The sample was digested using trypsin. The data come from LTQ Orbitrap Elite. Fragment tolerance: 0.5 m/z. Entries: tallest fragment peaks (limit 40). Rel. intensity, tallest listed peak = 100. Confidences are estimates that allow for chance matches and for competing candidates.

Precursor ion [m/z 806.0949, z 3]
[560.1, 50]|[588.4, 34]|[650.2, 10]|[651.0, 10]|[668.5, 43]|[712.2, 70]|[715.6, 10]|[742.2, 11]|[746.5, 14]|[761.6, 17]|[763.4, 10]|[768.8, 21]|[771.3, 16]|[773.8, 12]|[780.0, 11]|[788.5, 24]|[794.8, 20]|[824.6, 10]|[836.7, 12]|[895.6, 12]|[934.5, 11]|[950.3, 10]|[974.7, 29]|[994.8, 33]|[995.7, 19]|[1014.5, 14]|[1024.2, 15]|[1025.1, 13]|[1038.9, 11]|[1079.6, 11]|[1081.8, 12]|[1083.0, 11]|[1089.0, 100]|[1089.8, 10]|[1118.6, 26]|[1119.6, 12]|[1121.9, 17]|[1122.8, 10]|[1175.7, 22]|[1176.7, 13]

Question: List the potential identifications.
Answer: KLVKEIIAVSC(+57.02)GPSQC(+57.02)QETIR
Match confidence: 0.99

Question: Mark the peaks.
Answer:
560.1,y(9)^2
588.4,y(10)^2
650.2,b(12)^2
668.5,y(11)^2
712.2,y(12)^2
742.2,b(14)^2
761.6,y(13)^2
824.6,b(7)
895.6,b(8)
934.5,y(7)
950.3,b(17)^2
974.7,y(17)^2
994.8,b(9)
995.7,b(9) iso1
1014.5,b(18)^2
1038.9,y(18)^2
1081.8,b(10)
1118.6,y(9)
1119.6,y(9) iso1
1121.9,b(20)^2
1175.7,y(10)
1176.7,y(10) iso1

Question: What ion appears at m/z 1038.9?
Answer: The m/z 1038.9 peak is y(18)^2, meaning the last 18 residues (KEIIAVSCGPSQCQETIR), charge 2+.

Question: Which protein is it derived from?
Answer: Electron transfer flavoprotein subunit beta (Etfb, Q9DCW4), residues 56 to 76 (other genes whose proteins hold it: 1).

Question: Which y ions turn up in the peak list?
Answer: y7, y9, y10, y11, y12, y13, y17 and y18.